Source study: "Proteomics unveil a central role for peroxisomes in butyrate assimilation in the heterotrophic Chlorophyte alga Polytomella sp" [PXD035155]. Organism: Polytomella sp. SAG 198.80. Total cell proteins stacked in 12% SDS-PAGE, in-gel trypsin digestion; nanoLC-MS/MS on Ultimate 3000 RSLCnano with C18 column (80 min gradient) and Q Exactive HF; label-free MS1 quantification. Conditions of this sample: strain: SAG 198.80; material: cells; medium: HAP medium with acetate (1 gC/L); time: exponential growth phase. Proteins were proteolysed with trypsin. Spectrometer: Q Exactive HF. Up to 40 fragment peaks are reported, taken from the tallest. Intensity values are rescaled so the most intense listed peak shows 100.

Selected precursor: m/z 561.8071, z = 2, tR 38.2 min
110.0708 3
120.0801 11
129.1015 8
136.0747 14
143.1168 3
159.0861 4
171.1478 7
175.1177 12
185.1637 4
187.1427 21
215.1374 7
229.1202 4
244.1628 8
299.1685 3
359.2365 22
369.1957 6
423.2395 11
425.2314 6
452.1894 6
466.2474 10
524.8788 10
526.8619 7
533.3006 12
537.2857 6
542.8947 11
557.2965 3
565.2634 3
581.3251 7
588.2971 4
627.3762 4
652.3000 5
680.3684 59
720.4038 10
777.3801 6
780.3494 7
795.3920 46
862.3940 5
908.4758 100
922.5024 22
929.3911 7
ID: TILDFGSTLR
Posterior probability: 99%
Molecular formula: C50H83N13O16
Theoretical neutral mass: 1121.6081 Da
Mass error: -7.5 ppm
Protein match: Uncharacterized protein (PPAR00522_LOCUS7042, A0A7S0UW31)
Residues whose order the peaks leave open: T1-I2, G6-L9
Labelled peaks: y1 (175.1177) | y5 (533.3006) | y6 (680.3684) | y7 (795.3920) | y8 (908.4758) | b2 (215.1374) | y7-H2O (777.3801) | a2 (187.1427) | imm F (120.0801)